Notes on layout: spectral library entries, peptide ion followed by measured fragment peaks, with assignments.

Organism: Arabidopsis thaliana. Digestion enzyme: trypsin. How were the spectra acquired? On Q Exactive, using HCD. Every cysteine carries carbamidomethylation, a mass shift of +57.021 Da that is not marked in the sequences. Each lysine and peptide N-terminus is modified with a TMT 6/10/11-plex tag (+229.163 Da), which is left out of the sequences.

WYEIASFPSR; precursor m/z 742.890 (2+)
(110.0708,8%)
(120.0805,21%) (immonium F)
(159.0913,7%) (immonium W)
(173.4569,18%)
(175.1188,34%) (y(1))
(176.1591,7%)
(230.1698,92%) (cleaved tag)
(245.1238,11%) (y(2)-NH3)
(342.1765,53%) (y(3)-NH3)
(359.2038,19%) (y(3))
(388.2533,18%) (a(1))
(416.2493,40%) (b(1))
(489.2471,7%) (y(4)-NH3)
(506.2739,7%) (y(4))
(579.3159,14%) (b(2))
(593.3040,12%) (y(5))
(664.3428,17%) (y(6))
(700.4550,15%)
(708.3564,61%) (b(3))
(733.8901,17%) (p-H2O(2+))
(734.3857,23%) (p-H2O(2+) M+1)
(777.4241,38%) (y(7))
(821.4386,32%) (b(4))
(892.4749,30%) (b(5))
(906.4692,28%) (y(8))
(961.4988,25%) (b(6)-H2O)
(962.4900,14%)
(979.5068,42%) (b(6))
(1069.5308,72%) (y(9))
(1098.5834,8%) (a(7))
(1099.5879,9%) (a(7) M+1)
(1108.5681,17%) (b(7)-H2O)
(1126.5869,10%) (b(7))
(1255.6116,29%)
(1309.6382,9%)
(1310.6274,19%)
(1312.6447,8%)
(1326.6477,34%)
(1327.6464,100%)
(1330.6525,68%)
ID confidence: 99%

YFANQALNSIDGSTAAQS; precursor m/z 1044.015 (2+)
(173.0904,13%) (internal TA)
(173.4566,36%)
(175.1174,12%)
(200.1015,21%) (internal QA)
(216.0980,33%) (y(2)-H2O)
(217.0793,19%) (y(2)-NH3)
(230.1699,54%) (cleaved tag)
(320.1727,12%)
(376.2725,24%)
(393.2285,16%) (b(1))
(427.2224,22%)
(462.7426,46%)
(483.7601,13%)
(519.7811,11%)
(540.2999,23%) (b(2))
(610.8126,21%)
(611.3241,40%)
(619.8238,35%)
(625.8433,12%)
(656.3751,11%)
(663.3773,12%)
(663.8707,12%)
(667.0380,15%)
(725.3831,33%) (b(4))
(742.4092,11%)
(804.4401,11%)
(853.4421,51%) (b(5))
(854.4324,20%)
(896.4560,11%)
(924.4780,100%) (b(6))
(968.5123,14%)
(969.4909,11%)
(1037.5598,68%) (b(7))
(1151.6190,33%) (b(8))
(1152.5963,22%)
(1221.6061,16%) (b(9)-NH3)
(1238.6284,32%) (b(9))
(1250.6783,19%)
(1466.7432,14%) (b(11))
(1926.5251,13%)
ID confidence: 99%

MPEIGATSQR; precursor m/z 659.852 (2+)
(158.0916,3%) (y(1)-NH3)
(173.1489,3%)
(173.4622,3%)
(175.1187,18%) (y(1))
(188.1590,3%)
(199.1071,2%) (internal PE-CO)
(216.0978,3%) (internal SQ)
(227.1018,7%) (internal PE)
(229.1665,3%)
(230.1697,62%) (cleaved tag)
(286.1515,5%) (y(2)-NH3)
(333.2151,34%) (a(1))
(340.1860,3%) (internal PEI)
(356.1566,3%)
(361.2097,48%) (b(1))
(373.1811,3%) (y(3)-NH3)
(390.2075,2%) (y(3))
(491.2557,3%) (y(4))
(559.3111,3%) (a(3))
(587.3038,17%) (b(3))
(619.3136,12%) (y(6))
(637.8423,4%)
(638.3353,4%)
(650.8497,7%) (p-H2O(2+))
(700.3874,6%) (b(4))
(732.3992,17%) (y(7))
(757.4094,9%) (b(5))
(828.4490,10%) (b(6))
(861.4431,6%) (y(8))
(914.4711,3%)
(929.4922,7%) (b(7))
(940.4850,3%) (y(9)-H2O)
(941.4721,7%) (y(9)-NH3)
(958.4940,100%) (y(9))
(1016.5339,4%) (b(8))
(1089.5353,13%)
(1143.5563,4%)
(1144.5546,7%)
(1160.5721,16%)
(1161.5737,40%)
ID confidence: 99%

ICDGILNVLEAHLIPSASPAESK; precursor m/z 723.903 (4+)
(110.0698,27%) (immonium H)
(120.0791,13%)
(141.1008,25%) (internal PA-CO)
(169.0969,28%) (internal PA)
(173.4497,67%)
(230.1678,18%) (cleaved tag)
(256.1275,13%) (internal PSA)
(298.1369,17%) (internal PAE)
(325.1496,15%)
(371.7169,13%) (y(5)-H2O(2+))
(376.2758,47%) (y(1))
(380.7218,55%) (y(5)(2+))
(463.3064,86%) (y(2))
(473.3229,13%)
(557.8079,15%)
(592.3478,96%) (y(3))
(614.3452,12%)
(663.3837,85%) (y(4))
(675.3343,13%) (b(4))
(678.8743,12%)
(710.3693,13%)
(760.4324,73%) (y(5))
(761.4263,17%)
(768.9237,33%) (y(13)(2+))
(769.4241,37%) (y(13)(2+) M+1)
(782.9219,76%) (b(12)(2+))
(788.4162,40%) (b(5))
(839.4636,100%) (b(13)(2+))
(896.0050,91%) (b(14)(2+))
(901.4922,20%) (b(6))
(1015.5423,25%) (b(7))
(1016.5245,17%)
(1058.0686,17%) (b(18)-H2O(2+))
(1058.5858,12%) (b(18)-NH3(2+))
(1059.0602,22%)
(1068.0653,19%)
(1114.6010,21%) (b(8))
(1356.7159,21%) (b(10))
(1427.7867,40%) (b(11))
(1428.7598,23%)
ID confidence: 99%